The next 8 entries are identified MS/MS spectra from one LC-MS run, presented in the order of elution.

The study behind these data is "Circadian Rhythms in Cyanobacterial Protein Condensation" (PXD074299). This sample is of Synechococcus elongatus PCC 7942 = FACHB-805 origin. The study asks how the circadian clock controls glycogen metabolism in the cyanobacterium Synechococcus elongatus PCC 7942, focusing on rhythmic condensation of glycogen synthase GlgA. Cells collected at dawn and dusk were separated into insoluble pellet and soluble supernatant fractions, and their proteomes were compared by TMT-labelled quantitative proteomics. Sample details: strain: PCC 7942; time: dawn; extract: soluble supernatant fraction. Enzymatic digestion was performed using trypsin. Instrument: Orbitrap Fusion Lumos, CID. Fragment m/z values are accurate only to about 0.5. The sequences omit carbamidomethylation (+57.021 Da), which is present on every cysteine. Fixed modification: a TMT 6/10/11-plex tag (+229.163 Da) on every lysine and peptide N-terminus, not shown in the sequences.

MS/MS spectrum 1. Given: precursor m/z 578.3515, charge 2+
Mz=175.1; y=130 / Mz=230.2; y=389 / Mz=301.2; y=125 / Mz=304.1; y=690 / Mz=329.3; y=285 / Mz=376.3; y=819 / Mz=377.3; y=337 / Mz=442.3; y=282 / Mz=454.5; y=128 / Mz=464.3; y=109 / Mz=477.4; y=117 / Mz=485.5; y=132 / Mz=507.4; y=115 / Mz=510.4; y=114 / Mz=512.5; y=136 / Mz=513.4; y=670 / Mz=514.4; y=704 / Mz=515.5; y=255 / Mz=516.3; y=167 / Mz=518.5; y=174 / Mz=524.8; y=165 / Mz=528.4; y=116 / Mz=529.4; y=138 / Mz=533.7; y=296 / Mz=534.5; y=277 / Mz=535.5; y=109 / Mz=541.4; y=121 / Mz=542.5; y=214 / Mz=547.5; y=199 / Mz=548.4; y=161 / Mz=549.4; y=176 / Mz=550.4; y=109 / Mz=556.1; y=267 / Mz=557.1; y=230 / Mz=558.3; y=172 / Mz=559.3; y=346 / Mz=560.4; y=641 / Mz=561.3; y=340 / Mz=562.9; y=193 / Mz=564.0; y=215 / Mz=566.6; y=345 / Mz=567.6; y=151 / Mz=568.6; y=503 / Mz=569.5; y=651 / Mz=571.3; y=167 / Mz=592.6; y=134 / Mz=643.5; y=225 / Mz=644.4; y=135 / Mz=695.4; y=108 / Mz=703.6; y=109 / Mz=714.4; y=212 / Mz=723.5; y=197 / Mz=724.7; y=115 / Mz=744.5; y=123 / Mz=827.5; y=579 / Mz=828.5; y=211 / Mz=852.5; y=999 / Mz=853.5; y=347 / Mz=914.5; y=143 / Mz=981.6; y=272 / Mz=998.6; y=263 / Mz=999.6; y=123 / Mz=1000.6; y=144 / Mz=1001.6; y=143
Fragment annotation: y1 +R 175.1, y2 +E 304.1, y5 +PLE 643.5, y6 +A 714.4, y7 +L 827.5, b1 +V 329.3, b2 +L 442.3, b3 +A 513.4, b5 +PL 723.5, b6 +E 852.5, b7 +E 981.6, a1 301.2, precursor-18^2 569.5, b5 iso1 724.7, y7 iso1 828.5, b6 iso1 853.5
Sequence: VLAPLEER (confident)
Intensity explained: 36%

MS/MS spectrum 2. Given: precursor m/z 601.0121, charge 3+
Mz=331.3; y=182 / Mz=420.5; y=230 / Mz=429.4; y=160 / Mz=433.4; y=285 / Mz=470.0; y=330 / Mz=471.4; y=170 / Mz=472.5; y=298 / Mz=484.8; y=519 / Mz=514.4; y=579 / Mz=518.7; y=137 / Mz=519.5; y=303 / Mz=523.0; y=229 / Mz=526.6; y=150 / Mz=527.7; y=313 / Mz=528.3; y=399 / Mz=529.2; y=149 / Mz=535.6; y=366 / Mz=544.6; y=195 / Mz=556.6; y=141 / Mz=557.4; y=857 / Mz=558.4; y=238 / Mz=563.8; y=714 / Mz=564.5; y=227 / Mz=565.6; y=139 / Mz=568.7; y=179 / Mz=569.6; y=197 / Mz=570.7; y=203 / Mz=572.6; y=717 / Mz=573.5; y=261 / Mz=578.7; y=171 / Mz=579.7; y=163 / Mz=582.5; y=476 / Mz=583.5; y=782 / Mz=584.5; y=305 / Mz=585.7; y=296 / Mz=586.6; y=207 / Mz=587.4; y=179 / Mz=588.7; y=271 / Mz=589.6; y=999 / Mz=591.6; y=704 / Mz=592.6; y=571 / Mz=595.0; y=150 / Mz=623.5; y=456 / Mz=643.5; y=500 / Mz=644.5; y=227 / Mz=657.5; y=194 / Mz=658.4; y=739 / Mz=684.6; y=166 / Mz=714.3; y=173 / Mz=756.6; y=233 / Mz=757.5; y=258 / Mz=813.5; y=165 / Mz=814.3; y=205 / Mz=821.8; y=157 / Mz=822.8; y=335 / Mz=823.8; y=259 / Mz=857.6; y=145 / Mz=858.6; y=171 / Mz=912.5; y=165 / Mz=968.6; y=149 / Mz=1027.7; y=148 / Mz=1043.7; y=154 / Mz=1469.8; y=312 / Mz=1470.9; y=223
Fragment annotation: y2 +RR 331.3, y8^2 472.5, y9^2 +T 523.0, b5 756.6, b6 +T 857.6, b8 +VA 1027.7, b9^2 +V 563.8, b12 +EVD 1469.8, b13^2 +R 813.5, b7-18^2 470.0, b3 or b8^2 514.4, precursor-18^3 595.0, b12 iso1 1470.9
Sequence: NLGLETVAVEVDRR with an M+1 precursor (probable)
Intensity explained: 19%

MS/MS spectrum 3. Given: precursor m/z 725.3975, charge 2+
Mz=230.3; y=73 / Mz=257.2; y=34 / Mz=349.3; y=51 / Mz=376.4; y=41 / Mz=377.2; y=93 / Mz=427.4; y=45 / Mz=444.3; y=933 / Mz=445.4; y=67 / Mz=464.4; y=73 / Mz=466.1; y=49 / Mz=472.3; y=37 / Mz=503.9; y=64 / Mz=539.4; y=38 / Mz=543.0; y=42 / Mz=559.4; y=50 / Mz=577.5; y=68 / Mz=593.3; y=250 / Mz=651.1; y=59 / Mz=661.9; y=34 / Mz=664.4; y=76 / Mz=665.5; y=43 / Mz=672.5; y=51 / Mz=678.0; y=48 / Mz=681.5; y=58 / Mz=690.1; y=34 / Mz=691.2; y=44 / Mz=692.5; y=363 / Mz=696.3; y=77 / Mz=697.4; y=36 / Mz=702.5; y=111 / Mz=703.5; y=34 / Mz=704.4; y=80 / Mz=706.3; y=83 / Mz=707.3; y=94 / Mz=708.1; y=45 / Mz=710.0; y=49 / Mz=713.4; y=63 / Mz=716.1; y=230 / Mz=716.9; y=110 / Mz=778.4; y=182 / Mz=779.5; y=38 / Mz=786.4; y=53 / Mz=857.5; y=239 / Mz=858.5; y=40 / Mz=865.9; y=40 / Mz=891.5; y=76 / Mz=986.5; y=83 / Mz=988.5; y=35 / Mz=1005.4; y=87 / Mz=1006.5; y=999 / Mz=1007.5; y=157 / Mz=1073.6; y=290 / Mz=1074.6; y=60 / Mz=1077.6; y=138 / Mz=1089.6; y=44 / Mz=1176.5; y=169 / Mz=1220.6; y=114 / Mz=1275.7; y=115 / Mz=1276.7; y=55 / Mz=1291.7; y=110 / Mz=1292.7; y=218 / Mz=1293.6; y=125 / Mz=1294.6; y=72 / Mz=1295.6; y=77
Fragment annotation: y4 444.3, y5 +D 559.4, y6 +L 672.5, y7 +N 786.4, y8 +A 857.5, y9 +E 986.5, y10 +S 1073.6, b1 +F 377.2, b3 +SE 593.3, b4 +A 664.4, b5 +N 778.4, b6 +L 891.5, b7 +D 1006.5, b8 +A 1077.6, b9 +V 1176.5, b10 +V 1275.7, y2-17 257.2, b7-18 988.5, a1 349.3, y4 iso1 445.4, b4 iso1 665.5, b5 iso1 779.5, y8 iso1 858.5, b7 iso1 1007.5, y10 iso1 1074.6, b10 iso1 1276.7
Sequence: FSEANLDAVVR (confident)
Intensity explained: 59%

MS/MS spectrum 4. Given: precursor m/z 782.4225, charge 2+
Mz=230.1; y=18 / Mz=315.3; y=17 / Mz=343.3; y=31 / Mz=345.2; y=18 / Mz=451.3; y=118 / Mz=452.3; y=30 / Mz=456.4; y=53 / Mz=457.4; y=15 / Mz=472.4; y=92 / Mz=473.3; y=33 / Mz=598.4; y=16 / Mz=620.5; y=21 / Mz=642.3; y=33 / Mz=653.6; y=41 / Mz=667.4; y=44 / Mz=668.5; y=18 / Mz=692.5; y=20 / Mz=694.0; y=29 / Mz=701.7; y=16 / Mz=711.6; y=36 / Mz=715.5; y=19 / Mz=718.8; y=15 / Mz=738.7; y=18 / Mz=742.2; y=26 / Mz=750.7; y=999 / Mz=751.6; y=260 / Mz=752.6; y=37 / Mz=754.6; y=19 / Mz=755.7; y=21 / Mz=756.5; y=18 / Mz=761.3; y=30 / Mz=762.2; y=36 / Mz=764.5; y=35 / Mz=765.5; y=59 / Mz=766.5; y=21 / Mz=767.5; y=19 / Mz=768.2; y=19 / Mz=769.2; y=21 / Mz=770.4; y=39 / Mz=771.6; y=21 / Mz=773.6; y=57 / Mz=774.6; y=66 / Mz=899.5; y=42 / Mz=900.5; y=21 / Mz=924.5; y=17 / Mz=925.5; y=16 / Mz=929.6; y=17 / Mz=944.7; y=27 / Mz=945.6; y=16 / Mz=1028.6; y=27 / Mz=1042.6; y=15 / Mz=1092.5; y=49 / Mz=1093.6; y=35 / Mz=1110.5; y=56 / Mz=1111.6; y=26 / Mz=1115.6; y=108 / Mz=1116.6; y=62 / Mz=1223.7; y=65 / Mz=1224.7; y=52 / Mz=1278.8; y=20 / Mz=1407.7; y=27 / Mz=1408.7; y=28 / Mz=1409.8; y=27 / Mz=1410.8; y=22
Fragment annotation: y4 472.4, y8 944.7, b3 +DM(ox)Q 620.5, b7 1092.5, precursor-18^2 773.6, y4 iso1 473.3, y8 iso1 945.6, b7 iso1 1093.6
Sequence: DM(ox)QPLFDAILR (probable)
Intensity explained: 10%

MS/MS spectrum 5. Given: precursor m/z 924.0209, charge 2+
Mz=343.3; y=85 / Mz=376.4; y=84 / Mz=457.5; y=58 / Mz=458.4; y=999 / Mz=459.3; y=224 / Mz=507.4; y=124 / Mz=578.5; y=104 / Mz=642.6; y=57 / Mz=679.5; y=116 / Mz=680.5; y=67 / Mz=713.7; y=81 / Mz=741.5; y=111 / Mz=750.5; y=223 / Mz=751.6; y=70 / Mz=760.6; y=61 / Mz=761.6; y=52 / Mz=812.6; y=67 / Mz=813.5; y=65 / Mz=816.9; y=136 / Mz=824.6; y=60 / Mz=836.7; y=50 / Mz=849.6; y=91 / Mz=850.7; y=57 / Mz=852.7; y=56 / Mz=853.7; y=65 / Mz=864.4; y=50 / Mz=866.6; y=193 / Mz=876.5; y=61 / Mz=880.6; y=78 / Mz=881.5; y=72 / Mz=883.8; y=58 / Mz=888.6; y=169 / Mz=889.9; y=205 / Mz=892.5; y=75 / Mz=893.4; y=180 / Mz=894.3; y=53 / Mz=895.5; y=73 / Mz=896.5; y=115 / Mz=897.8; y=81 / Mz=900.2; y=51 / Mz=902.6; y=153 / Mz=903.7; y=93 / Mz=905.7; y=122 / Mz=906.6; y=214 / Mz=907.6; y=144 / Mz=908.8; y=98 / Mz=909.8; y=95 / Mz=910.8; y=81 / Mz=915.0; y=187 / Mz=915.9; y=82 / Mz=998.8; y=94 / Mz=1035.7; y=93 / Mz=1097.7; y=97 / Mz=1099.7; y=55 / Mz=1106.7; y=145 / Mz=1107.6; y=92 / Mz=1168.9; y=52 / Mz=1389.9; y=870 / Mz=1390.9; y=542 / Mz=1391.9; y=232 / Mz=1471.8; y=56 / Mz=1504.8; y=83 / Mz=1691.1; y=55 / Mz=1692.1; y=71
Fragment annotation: y1 +K 376.4, y2 +M 507.4, y3 +A 578.5, y4 +T 679.5, y5 +A 750.5, y6 +V 849.6, y8 +DA 1035.7, y9 +A 1106.7, y12 +PSV 1389.9, y13 +D 1504.8, b1 +L 343.3, b2 +D 458.4, b4 +PS 642.6, b5 +V 741.5, b6 +A 812.6, b9 +DAV 1097.7, b10 +A 1168.9, b13 +TAM 1471.8, y7-18 902.6, precursor-18^2 915.0, b2 iso1 459.3, y4 iso1 680.5, y5 iso1 751.6, y6 iso1 850.7, y7-18 iso1 903.7, y9 iso1 1107.6, y12 iso1 1390.9
Sequence: LDPSVADAVATAMK (confident)
Intensity explained: 58%

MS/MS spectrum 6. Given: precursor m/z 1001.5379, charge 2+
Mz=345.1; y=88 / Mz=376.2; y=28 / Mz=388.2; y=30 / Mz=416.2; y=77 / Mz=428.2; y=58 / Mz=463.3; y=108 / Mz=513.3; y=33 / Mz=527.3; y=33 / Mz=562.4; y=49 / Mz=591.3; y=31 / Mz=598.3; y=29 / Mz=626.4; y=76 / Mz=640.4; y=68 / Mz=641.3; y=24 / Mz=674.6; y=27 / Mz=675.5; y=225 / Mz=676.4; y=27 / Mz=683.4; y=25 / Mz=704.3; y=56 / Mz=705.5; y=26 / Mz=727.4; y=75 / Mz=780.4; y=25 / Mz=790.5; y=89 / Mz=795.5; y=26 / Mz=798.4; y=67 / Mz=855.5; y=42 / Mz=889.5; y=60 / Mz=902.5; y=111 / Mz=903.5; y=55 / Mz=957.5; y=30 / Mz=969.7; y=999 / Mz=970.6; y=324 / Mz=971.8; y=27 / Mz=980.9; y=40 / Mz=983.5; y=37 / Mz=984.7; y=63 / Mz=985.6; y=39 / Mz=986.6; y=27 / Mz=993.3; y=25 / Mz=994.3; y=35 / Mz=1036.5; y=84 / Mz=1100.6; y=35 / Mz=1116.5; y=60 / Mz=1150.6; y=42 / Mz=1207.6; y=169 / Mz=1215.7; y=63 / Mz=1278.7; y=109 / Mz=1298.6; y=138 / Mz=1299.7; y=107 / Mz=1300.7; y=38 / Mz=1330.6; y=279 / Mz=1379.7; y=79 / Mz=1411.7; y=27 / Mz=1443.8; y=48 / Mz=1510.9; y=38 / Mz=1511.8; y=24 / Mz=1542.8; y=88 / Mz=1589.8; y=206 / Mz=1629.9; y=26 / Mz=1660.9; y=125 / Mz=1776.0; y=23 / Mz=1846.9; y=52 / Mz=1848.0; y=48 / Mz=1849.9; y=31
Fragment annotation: y4 562.4, y8 902.5, y12 1298.6, y13 +I 1411.7, y14 +V 1510.9, b3 +M(ox)DV 591.3, b4 +I 704.3, b8 1100.6, y3-18 416.2, a7 957.5, b4 iso1 705.5, y8 iso1 903.5, y12 iso1 1299.7, y14 iso1 1511.8
Sequence: M(ox)DVIPAIDLLGGQCVR (probable)
Intensity explained: 15%

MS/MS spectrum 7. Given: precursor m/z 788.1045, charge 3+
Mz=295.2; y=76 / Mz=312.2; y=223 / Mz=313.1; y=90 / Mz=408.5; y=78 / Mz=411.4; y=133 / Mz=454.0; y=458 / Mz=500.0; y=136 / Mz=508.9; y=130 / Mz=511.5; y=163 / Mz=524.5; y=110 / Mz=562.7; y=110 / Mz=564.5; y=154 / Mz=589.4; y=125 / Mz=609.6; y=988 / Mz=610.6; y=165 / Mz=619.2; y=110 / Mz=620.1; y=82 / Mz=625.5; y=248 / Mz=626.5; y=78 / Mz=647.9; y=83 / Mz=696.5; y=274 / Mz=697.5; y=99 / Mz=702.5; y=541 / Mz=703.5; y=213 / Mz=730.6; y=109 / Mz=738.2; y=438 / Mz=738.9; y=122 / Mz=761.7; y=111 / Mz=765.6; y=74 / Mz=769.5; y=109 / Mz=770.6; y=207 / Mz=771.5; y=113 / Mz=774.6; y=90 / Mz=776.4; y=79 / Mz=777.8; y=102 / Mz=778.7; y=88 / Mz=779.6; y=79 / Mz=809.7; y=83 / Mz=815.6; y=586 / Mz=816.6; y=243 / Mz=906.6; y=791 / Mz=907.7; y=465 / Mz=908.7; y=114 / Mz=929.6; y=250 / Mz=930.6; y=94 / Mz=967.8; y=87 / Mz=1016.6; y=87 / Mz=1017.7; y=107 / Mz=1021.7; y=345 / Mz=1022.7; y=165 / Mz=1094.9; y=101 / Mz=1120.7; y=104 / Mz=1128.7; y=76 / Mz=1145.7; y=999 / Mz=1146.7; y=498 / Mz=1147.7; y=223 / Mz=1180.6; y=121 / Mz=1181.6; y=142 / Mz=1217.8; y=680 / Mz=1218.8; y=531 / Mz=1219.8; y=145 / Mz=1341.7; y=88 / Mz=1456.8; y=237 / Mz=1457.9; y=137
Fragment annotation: y2 +HR 312.2, y3 +V 411.4, y4 +I 524.5, y5 +T 625.5, y6 +A 696.5, y7 +L 809.7, y8 +P 906.6, y8^2 454.0, y9 +D 1021.7, y9^2 511.5, y10 +V 1120.7, y11 +P 1217.8, y11^2 609.6, y14^2 +NSE 774.6, b3 +MDI 589.4, b4 +L 702.5, b5 +I 815.6, b5^2 408.5, b6 +N 929.6, b7 +S 1016.6, b7^2 508.9, b8 +E 1145.7, b10 +PV 1341.7, b11 +D 1456.8, b12^2 +P 777.8, b18^2 1094.9, y14-18^2 765.6, b8-17 1128.7, b16-18^2 967.8, y5 iso1 626.5, y6 iso1 697.5, b4 iso1 703.5, b5 iso1 816.6, y8 iso1 907.7, b6 iso1 930.6, y9 iso1 1022.7, b8 iso1 1146.7, y11 iso1 1218.8, b11 iso1 1457.9
Sequence: MDILINSEPVDPLATIVHR (confident)
Intensity explained: 76%

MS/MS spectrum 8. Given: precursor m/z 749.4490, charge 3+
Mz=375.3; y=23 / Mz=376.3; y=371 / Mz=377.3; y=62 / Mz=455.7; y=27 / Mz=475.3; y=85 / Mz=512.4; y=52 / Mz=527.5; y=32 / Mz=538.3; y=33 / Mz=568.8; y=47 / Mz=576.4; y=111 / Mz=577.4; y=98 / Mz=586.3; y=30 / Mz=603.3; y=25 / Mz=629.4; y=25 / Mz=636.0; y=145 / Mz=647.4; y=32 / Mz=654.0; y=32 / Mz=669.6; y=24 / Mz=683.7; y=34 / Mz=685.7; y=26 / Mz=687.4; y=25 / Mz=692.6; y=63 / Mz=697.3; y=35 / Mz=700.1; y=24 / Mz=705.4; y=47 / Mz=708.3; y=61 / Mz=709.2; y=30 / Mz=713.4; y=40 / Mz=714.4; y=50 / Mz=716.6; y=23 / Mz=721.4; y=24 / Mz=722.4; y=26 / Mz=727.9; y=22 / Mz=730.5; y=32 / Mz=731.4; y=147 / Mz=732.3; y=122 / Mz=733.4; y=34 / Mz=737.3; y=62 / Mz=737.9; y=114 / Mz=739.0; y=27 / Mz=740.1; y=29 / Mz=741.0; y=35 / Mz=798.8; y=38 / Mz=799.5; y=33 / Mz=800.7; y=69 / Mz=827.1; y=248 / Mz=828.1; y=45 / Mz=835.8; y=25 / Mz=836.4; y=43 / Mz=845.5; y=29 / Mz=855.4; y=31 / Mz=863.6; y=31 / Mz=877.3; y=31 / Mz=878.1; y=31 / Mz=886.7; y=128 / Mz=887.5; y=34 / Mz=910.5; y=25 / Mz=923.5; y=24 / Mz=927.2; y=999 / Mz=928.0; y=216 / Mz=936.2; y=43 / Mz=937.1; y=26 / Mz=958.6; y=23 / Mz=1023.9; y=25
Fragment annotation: y1 +K 376.3, y2 +V 475.3, y3 +T 576.4, y4 +A 647.4, y6 +DT 863.6, b10^2 636.0, y5-17 731.4, b14-18^2 827.1, b16-18^2 927.2, y1 iso1 377.3
Sequence: EVEIITASVVLDTATVK (probable)
Intensity explained: 49%